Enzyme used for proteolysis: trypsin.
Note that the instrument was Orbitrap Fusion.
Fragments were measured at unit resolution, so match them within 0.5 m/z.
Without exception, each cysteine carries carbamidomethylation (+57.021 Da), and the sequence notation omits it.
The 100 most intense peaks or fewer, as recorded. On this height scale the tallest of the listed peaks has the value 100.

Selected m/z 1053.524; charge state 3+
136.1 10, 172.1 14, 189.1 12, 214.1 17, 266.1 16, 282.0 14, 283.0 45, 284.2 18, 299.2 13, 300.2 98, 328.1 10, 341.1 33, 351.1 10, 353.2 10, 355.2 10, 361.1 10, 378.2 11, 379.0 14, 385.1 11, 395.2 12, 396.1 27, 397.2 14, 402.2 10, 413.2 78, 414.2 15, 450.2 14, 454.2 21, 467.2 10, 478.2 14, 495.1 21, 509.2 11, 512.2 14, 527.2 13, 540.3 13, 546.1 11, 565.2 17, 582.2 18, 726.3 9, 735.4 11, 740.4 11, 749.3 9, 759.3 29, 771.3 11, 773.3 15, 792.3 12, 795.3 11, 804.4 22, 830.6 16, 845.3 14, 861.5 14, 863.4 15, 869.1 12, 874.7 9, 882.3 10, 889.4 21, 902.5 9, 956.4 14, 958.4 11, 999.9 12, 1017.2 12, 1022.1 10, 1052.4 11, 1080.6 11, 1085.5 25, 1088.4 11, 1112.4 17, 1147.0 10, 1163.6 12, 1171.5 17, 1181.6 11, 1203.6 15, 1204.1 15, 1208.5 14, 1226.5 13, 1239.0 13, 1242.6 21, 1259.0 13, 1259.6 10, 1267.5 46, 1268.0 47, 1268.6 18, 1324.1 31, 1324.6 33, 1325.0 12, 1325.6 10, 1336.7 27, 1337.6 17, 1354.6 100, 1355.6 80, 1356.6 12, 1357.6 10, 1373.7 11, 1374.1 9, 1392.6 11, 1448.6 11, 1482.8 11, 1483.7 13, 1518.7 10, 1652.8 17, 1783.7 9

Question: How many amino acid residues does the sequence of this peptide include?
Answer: 29 amino acid residues.

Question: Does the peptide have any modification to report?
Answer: None to report.

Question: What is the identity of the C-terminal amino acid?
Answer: Lysine, written K.

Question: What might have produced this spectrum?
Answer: NGQLVIGANYTDEMGLKPGDEFNIQLGHK
Confidence in the match: 0.99

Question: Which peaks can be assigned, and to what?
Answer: 136.1 is imm Y | 172.1 is b2 | 266.1 is y2-H2O | 282.0 is b3-H2O | 283.0 is b3-NH3 | 300.2 is b3 | 341.1 is y3 | 385.1 is a4 | 396.1 is b4-NH3 | 413.2 is b4 | 414.2 is b4 iso1 | 454.2 is y4 | 512.2 is b5 | 565.2 is y5-NH3 | 582.2 is y5 | 735.4 is b8-H2O | 773.3 is b15-H2O 2+ | 956.4 is y8 | 1085.5 is y9 | 1147.0 is y20 2+ | 1204.1 is y21 2+ | 1239.0 is y22 2+ | 1268.0 is y23 2+ | 1324.6 is y24 2+ | 1354.6 is y12 | 1355.6 is y12 iso1 | 1373.7 is y25 2+ | 1482.8 is y13 | 1652.8 is y15

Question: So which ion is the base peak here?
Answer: m/z 1354.6 represents y12, namely the last 12 residues (PGDEFNIQLGHK), charge 1+.